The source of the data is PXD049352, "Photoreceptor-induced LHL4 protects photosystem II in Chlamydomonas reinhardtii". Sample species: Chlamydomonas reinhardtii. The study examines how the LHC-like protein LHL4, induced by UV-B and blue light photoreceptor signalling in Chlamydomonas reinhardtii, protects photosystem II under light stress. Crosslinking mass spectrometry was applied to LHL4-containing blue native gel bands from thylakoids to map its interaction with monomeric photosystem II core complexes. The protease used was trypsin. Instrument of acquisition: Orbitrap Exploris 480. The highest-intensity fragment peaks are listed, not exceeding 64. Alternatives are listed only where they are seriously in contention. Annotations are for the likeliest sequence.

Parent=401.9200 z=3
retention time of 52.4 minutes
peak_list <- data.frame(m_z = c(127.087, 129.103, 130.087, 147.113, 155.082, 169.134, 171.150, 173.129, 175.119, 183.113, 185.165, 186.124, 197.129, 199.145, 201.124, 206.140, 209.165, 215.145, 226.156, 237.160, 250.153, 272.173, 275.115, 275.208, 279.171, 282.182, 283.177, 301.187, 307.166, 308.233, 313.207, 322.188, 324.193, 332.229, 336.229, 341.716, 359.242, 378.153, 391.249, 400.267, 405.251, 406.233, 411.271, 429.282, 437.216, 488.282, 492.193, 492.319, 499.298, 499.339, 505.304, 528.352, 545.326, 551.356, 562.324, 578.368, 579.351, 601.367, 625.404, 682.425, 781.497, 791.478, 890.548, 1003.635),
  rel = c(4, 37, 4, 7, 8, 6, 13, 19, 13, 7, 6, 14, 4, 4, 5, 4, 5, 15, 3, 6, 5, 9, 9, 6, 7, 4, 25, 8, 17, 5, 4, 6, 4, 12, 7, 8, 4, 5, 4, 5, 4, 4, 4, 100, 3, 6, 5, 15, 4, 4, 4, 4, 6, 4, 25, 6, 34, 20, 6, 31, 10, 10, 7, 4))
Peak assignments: 147.113: y1+ +K, 275.208: y2+ +K, 332.229: y3+ +G, 429.282: y4+ +P, 215.145: y4++, 528.352: y5+ +V, 625.404: y6+ +P, 313.207: y6++, 682.425: y7+ +G, 341.716: y7++, 781.497: y8+ +V, 391.249: y8++, 324.193: b3+ +N(-17.03)IL, 579.351: b6+ +VVG, 129.103: y1-H2O+, 130.087: y1-NH3+, 411.271: y4-H2O+, 307.166: b3-NH3+, 405.251: b4-H2O+, 406.233: b4-NH3+, 505.304: b5-NH3+, 562.324: b6-NH3+, 183.113: a2+, 551.356: a6+, 127.087: internal GP-CO, 155.082: internal GP, 169.134: internal PV-CO, 171.150: internal VV-CO, 186.124: internal GK, 197.129: internal PV, 199.145: internal VV, 283.177: internal PGK
Top candidate: N(-17.03)ILVVGPVPGKK [moderate]